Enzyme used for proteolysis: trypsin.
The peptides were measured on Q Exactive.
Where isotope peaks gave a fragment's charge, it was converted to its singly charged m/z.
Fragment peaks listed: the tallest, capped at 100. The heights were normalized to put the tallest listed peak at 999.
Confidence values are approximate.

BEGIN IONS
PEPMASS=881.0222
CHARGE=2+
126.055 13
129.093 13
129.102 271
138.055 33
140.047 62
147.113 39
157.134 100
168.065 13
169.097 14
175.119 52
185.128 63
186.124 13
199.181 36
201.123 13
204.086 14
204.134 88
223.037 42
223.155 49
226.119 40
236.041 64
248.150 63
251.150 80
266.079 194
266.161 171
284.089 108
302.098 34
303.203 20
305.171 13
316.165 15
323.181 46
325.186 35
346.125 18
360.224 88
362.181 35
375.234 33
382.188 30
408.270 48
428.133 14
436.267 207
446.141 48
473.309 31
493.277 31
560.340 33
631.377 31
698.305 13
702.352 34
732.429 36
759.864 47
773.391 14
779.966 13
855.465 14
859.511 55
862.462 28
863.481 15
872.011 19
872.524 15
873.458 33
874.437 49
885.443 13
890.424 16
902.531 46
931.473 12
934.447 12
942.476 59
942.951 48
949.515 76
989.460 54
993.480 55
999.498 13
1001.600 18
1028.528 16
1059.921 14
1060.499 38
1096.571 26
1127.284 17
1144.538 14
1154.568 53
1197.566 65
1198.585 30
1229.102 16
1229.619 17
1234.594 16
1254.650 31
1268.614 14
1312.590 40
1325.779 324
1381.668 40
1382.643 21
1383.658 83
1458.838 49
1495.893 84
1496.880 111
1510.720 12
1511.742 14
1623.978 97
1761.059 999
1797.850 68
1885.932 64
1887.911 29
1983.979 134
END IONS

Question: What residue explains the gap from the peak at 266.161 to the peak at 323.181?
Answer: The gap amounts to 57.020; the matching residue is glycine (G) at residue mass 57.021.

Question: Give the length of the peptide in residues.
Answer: Its length is 18 residues.

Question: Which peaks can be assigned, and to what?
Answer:
| m/z | ion |
|---|---|
| 147.113 | y1 |
| 204.134 | y2 |
| 303.203 | y3 |
| 360.224 | y4 |
| 473.309 | y5 |
| 560.340 | y6 |
| 631.377 | y7 |
| 732.429 | y8 |
| 902.531 | y10 |
| 1001.600 | y11 |
| 1325.779 | y14 |
| 1495.893 | y16 |
| 1623.978 | y17 |
| 266.161 | b2 |
| 323.181 | b3 |
| 436.267 | b4 |
| 859.511 | b8 |
| 1458.838 | b15 |
| 129.102 | y1-18 |
| 186.124 | y2-18 |
| 248.150 | b2-18 |
| 305.171 | b3-18 |
| 408.270 | a4 |
| 872.011 | precursor-18(2+) |
| 325.186 | int PQV |

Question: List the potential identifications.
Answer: HKGLPQVVGLTASLGVGK (confidence 0.99)

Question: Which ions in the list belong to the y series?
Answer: y1, y2, y3, y4, y5, y6, y7, y8, y10, y11, y14, y16 and y17.

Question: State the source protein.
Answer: RNA helicase (NEMVEDRAFT_v1g95706, A7RWA7), residues 157 to 174.